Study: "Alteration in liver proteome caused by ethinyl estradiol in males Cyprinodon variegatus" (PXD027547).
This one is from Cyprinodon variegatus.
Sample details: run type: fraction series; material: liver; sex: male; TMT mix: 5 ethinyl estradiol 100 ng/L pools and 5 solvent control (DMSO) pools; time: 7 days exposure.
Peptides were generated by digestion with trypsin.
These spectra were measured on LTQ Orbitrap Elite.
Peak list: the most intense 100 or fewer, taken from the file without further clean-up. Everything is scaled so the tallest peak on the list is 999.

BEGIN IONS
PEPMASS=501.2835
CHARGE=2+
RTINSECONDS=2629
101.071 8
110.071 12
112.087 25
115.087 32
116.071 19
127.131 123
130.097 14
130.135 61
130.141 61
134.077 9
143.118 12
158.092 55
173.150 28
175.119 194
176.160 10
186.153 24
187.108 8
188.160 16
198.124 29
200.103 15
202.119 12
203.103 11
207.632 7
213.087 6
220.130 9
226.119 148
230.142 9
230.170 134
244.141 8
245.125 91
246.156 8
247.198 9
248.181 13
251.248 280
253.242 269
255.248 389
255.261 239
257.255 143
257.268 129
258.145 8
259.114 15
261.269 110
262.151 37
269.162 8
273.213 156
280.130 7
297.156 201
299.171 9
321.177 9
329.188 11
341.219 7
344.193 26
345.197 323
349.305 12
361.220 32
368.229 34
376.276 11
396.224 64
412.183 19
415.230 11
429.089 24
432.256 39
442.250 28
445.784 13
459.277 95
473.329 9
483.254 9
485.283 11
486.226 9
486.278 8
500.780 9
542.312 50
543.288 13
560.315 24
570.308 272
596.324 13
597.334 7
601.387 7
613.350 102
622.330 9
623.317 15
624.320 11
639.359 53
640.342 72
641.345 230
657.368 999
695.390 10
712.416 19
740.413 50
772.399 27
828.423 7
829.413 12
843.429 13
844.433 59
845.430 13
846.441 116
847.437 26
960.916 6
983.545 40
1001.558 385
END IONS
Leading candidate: (+229.16)-DPQAVSR
Probability correct: 99%
Lower-ranked matches: -
Source protein: 2,4-dienoyl-CoA reductase [(3E)-enoyl-CoA-producing], mitochondrial (A0A3Q2GQQ0); Taxon: Cyprinodon variegatus; Neutral mass: 1000.552 Da; Order taken from the database: none
Fragment matches: y6+ (657.368) | parent+ (1001.558) | b1+ (345.197) | b3+ (570.308) | b4+ (641.345) | int. PQA (297.156) | y1+ (175.119) | int. PQ (226.119) | tag ion (230.170) | reporter (127.131) | a4+ (613.350) | y2-NH3+ (245.125) | y6-NH3+ (640.342) | int. PQAV (396.224) | reporter (130.135) | reporter (130.141) | y1-NH3+ (158.092) | y6-H2O+ (639.359) | a3+ (542.312) | b5+ (740.413) | y4+ (432.256) | y2+ (262.151) | y3+ (361.220) | int. PQ-CO (198.124) | b2+ (442.250) | y3-NH3+ (344.193) | immonium R-NH3 (112.087) | y5+ (560.315) | a5+ (712.416) | int. QA (200.103) | y5-NH3+ (543.288) | y4-NH3+ (415.230) | y6++ (329.188) | int. PQAVS (483.254) | int. QAV (299.171) | int. VS (187.108) | immonium Q (101.071) | y2-H2O+ (244.141) | int. AVS (258.145)